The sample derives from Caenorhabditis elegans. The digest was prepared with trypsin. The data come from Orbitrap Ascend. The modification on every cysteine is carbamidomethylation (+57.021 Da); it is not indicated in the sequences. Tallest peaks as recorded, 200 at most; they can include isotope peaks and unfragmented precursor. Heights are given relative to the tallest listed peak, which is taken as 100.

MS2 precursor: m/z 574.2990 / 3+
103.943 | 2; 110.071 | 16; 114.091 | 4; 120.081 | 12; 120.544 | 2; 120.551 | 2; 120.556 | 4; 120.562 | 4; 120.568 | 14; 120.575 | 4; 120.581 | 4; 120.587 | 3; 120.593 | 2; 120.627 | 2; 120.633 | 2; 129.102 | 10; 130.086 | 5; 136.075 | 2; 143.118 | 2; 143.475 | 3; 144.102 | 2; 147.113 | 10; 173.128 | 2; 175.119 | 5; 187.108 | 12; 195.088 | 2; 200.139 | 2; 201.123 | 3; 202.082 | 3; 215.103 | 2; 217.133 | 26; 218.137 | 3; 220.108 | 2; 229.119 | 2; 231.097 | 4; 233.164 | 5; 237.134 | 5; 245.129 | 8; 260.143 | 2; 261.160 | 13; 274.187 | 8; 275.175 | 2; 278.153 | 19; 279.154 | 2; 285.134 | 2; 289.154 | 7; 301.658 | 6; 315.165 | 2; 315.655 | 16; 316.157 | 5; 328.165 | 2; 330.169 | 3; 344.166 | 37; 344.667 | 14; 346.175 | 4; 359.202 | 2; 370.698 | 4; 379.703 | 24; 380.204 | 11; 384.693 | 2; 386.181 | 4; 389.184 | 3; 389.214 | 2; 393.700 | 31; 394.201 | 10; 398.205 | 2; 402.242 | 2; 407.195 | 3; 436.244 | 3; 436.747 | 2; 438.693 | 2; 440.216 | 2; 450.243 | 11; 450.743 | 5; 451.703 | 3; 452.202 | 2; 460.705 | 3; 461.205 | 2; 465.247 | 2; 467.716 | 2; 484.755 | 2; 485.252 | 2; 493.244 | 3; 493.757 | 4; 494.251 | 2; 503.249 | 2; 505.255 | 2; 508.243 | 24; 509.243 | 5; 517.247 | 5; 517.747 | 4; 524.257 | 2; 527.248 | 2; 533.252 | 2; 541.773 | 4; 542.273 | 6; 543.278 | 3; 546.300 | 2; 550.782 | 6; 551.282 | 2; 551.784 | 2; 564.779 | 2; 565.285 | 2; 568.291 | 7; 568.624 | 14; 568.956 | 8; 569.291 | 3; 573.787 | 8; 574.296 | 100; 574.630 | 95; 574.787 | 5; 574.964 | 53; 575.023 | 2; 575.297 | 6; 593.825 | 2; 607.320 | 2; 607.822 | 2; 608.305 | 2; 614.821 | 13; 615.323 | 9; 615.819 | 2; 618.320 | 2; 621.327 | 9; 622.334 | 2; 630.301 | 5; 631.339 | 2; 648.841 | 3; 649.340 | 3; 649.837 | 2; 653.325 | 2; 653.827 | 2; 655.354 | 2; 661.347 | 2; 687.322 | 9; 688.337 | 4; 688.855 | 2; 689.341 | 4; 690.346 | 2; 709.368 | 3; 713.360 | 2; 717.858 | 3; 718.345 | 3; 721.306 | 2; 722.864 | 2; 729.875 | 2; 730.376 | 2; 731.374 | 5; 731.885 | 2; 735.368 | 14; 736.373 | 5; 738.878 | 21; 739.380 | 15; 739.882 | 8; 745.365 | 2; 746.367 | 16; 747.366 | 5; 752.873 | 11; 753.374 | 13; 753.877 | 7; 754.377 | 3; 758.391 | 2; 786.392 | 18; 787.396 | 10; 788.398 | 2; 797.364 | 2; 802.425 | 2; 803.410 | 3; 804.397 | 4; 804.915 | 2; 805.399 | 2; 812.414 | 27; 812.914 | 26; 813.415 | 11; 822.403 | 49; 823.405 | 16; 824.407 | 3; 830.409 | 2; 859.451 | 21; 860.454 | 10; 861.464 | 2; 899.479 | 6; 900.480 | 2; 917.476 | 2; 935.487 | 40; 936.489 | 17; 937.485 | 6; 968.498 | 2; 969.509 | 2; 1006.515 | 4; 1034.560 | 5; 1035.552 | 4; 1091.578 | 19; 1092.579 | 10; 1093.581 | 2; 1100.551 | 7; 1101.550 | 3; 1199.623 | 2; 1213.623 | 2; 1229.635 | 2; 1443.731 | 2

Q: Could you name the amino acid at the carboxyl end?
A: Lysine, symbol K.

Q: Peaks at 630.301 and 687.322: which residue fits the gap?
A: That is a gap of 57.021, so it matches glycine (G) (residue mass 57.021).

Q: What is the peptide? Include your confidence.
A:
- PFTFHGVISNITEMK 90%

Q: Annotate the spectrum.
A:
| m/z | ion |
|---|---|
| 147.11 | y1 +K |
| 278.15 | y2 +M |
| 407.20 | y3 +E |
| 508.24 | y4 +T |
| 621.33 | y5 +I |
| 735.37 | y6 +N |
| 822.40 | y7 +S |
| 935.49 | y8 +I |
| 1034.56 | y9 +V |
| 1091.58 | y10 +G |
| 614.82 | y11++ +H |
| 738.88 | y13++ +TF |
| 812.41 | y14++ +F |
| 245.13 | b2 +PF |
| 346.18 | b3 +T |
| 493.24 | b4 +F |
| 630.30 | b5 +H |
| 315.66 | b5++ |
| 687.32 | b6 +G |
| 344.17 | b6++ |
| 786.39 | b7 +V |
| 393.70 | b7++ |
| 899.48 | b8 +I |
| 450.24 | b8++ |
| 493.76 | b9++ +S |
| 1100.55 | b10 +N |
| 550.78 | b10++ |
| 607.32 | b11++ +I |
| 1443.73 | b13 +TE |
| 129.10 | y1-H2O |
| 130.09 | y1-NH3 |
| 260.14 | y2-H2O |
| 389.18 | y3-H2O |
| 718.35 | y6-NH3 |
| 804.40 | y7-H2O |
| 917.48 | y8-H2O |
| 729.88 | y13-H2O++ |
| 803.41 | y14-H2O++ |
| 328.17 | b3-H2O |
| 384.69 | b7-H2O++ |
| 968.50 | b9-H2O |
| 484.76 | b9-H2O++ |
| 541.77 | b10-H2O++ |
| 648.84 | b12-H2O++ |
| 713.36 | b13-H2O++ |
| 217.13 | a2 |
| 465.25 | a4 |
| 568.29 | precursor-H2O+++ |
| 568.62 | precursor-NH3+++ |
| 574.30 | precursor+++ |
| 173.13 | int. IS-CO |
| 195.09 | int. HG |
| 201.12 | int. IS |
| 202.08 | int. SN |
| 231.10 | int. TE |
| 285.13 | int. FH |
| 315.17 | int. ISN |
| 386.18 | int. TFH |
| 533.25 | int. FTFH |
| 110.07 | H immonium |
| 120.08 | F immonium |
| 218.14 | a2 isotope |
| 279.15 | y2 isotope |
| 316.16 | b5++ isotope |
| 344.67 | b6++ isotope |
| 394.20 | b7++ isotope |
| 450.74 | b8++ isotope |
| 494.25 | b4 isotope |
| 509.24 | y4 isotope |
| 551.28 | b10++ isotope |
| 551.78 | b10++ 2nd isotope |
| 568.96 | precursor-NH3+++ isotope |
| 569.29 | precursor-NH3+++ 2nd isotope |
| 574.63 | precursor+++ isotope |
| 574.96 | precursor+++ 2nd isotope |
| 575.30 | precursor+++ 3rd isotope |
| 607.82 | b11++ isotope |
| 615.32 | y11++ isotope |
| 615.82 | y11++ 2nd isotope |
| 622.33 | y5 isotope |
| 649.34 | b12-H2O++ isotope |
| 649.84 | b12-H2O++ 2nd isotope |
| 730.38 | y13-H2O++ isotope |
| 736.37 | y6 isotope |
| 739.38 | y13++ isotope |
| 739.88 | y13++ 2nd isotope |
| 787.40 | b7 isotope |
| 788.40 | b7 2nd isotope |
| 805.40 | y7-H2O isotope |
| 812.91 | y14++ isotope |
| 813.42 | y14++ 2nd isotope |
| 823.41 | y7 isotope |
| 824.41 | y7 2nd isotope |
| 900.48 | b8 isotope |
| 936.49 | y8 isotope |
| 937.49 | y8 2nd isotope |
| 969.51 | b9-H2O isotope |
| 1092.58 | y10 isotope |
| 1093.58 | y10 2nd isotope |
| 1101.55 | b10 isotope |

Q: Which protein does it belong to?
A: Zinc finger protein sdc-3 (sdc-3, P34706), residues 1912 to 1926.

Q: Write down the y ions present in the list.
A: y1, y2, y3, y4, y5, y6, y7, y8, y9, y10, y11, y13 and y14.

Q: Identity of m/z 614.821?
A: m/z 614.821 = y11++; the last 11 residues (HGVISNITEMK), charge 2+.

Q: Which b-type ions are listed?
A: b2, b3, b4, b5, b6, b7, b8, b9, b10, b11 and b13.